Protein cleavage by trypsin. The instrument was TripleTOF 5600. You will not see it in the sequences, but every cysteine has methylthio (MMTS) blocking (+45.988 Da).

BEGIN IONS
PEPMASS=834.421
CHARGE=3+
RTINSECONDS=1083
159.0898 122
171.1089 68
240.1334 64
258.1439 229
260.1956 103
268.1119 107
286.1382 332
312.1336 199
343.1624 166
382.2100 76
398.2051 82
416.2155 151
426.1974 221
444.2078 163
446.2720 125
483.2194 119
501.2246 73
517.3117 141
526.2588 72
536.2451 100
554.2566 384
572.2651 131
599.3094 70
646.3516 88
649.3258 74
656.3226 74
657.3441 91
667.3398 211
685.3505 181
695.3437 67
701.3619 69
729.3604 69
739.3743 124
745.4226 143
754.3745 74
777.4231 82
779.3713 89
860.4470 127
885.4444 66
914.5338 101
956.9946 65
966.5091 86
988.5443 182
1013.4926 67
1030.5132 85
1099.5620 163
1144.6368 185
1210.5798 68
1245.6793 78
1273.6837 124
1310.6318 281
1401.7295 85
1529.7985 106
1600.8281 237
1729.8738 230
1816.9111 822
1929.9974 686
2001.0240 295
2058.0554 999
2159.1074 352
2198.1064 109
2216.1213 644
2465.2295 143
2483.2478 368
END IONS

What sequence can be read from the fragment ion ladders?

Precursor neutral mass is 2500.241 Da (m/z 834.421, charge state 3+).

y series, read from the C-terminus, starting from water plus a proton (19.018):
y2 260.1956: +241.1778 = a gap, perhaps K + L/I
y3 446.2720: +186.0764 = W
y4 517.3117: +71.0397 = A
y5 646.3516: +129.0399 = E
y6 745.4226: +99.0710 = V
y7 860.4470: +115.0244 = D
y8 988.5443: +128.0973 = K
y? 1144.6368: +156.0925 = a gap, perhaps R, or G + V
y? 1273.6837: +129.0469 = E
y? 1401.7295: +128.0458 = Q
y? 1529.7985: +128.0690 = Q
y? 1600.8281: +71.0296 = A
y? 1729.8738: +129.0457 = E
y? 1816.9111: +87.0373 = S
y? 1929.9974: +113.0863 = L/I
y? 2001.0240: +71.0266 = A
y? 2058.0554: +57.0314 = G
y? 2159.1074: +101.0520 = T
y? 2216.1213: +57.0139 = G
Whole peptide (MH+) minus the last y ion: 285.13 = a gap, perhaps E + R

Beginning at a proton (1.007), read the b ions from the N-terminus:
b? 286.1382: +285.1309 = a gap, perhaps E + R, or V + W
b? 343.1624: +57.0242 = G
b? 444.2078: +101.0454 = T
b? 501.2246: +57.0168 = G
b? 572.2651: +71.0405 = A
b? 685.3505: +113.0854 = L/I

Putting the steps together: (285.1309 Da)GTGALSEAQQE(156.0925 Da)KDVEAW(241.1778 Da). This is not a full sequence. I and L are not distinguished.

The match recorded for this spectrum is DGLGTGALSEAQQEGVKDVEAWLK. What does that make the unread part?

285.1309 = DGL (calculated 285.132)
156.0925 = GV (calculated 156.090)
241.1778 = LK (calculated 241.179)
The whole peptide comes to 2500.245 Da, against 2500.241 measured.

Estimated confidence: very high
Assignments: y_19 at 2058.06, y_16 at 1816.91, y_17 at 1930.00, y_21 at 2216.12, b_7-H2O at 554.26, y_20 at 2159.11, b_3 at 286.14, y_18 at 2001.02, y_14 at 1600.83, y_15 at 1729.87, a_3 at 258.14, b_5-H2O at 426.20, b_8-H2O at 667.34, y_10 at 1144.64, y_8 at 988.54, b_8 at 685.35, b_4 at 343.16, y_21-H2O++ at 1099.56, b_5 at 444.21, a_5 at 416.22, y_6 at 745.42, y_4 at 517.31, b_7 at 572.27, y_7 at 860.45, y_3 at 446.27, y_21+++ at 739.37, y_11 at 1273.68, imm W at 159.09, b_6-H2O at 483.22, y_21-H2O at 2198.11, y_13 at 1529.80, y_2 at 260.20, y_5 at 646.35, y_12 at 1401.73, b_9-H2O at 754.37, b_6 at 501.22, y_12++ at 701.36, b_13-H2O at 1210.58, y_17-NH3++ at 956.99